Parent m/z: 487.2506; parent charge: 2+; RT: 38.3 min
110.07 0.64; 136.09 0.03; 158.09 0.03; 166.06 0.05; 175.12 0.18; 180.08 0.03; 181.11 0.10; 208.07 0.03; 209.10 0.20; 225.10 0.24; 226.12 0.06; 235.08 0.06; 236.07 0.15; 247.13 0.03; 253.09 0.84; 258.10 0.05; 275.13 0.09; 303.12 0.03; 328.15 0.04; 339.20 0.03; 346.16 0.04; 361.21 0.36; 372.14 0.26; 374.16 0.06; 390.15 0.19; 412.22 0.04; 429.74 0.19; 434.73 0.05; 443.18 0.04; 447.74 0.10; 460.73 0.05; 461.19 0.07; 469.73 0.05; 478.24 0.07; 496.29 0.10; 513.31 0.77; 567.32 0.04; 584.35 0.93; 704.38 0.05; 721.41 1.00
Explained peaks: H immonium 110.07 | y_1-NH3 158.09 | y_1 175.12 | int HA-CO 181.11 | int HA 209.10 | a_2 225.10 | int PQ 226.12 | b_2-H2O 235.08 | int HH-CO 247.13 | b_2 253.09 | int HH 275.13 | int PQL 339.20 | int HHA 346.16 | y_6^2+ 361.21 | b_3-H2O 372.14 | b_3 390.15 | y_7^2+ 429.74 | b_4-H2O 443.18 | b_4 461.19 | prec-H2O^2+ 478.24 | y_4-NH3 496.29 | y_4 513.31 | y_5-NH3 567.32 | y_5 584.35 | y_6-NH3 704.38 | y_6 721.41
Putative peptide: DHHAPQLR
Match probability: 0.99
Mods: none; Precursor error: -2.4 ppm; Cleavages seen: 5 of 7; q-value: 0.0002; Cleavage: one end was not made by the enzyme

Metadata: Alkaline extraction (pH 12.5), acid precipitation (pH 4.5), resolubilization at pH 7.2, 3 kDa ultrafiltration; DTT/IAA, S-trap trypsin digestion; nanoLC C18 100-min gradient, Orbitrap Exploris 480 DDA. Sample conditions: organism: Brassica napus; material: rapeseed protein isolate; extract: alkaline extraction, acid precipitation, soluble at pH 7.2, ultrafiltration 3 kDa. Digestion was done with trypsin. Spectra were recorded on Orbitrap Exploris 480 using HCD fragmentation.